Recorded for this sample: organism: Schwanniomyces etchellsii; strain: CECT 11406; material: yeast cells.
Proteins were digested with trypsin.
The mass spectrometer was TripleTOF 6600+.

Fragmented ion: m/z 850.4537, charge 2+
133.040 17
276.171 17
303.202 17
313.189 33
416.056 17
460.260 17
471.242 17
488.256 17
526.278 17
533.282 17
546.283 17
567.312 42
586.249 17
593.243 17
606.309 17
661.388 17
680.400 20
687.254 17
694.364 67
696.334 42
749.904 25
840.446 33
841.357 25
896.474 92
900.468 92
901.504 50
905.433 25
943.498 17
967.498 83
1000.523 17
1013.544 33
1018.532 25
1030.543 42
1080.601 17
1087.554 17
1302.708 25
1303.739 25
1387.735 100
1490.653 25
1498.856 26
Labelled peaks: 900.468 is y8, 1013.544 is y9 +I, 1387.735 is y12 +PNY, 694.364 is y12++, 313.189 is b3 +IAQ, 967.498 is b9-NH3
Best candidate: IAQPNYIPSVDDVLR (low, 60%)
Precursor neutral mass: 1698.893 Da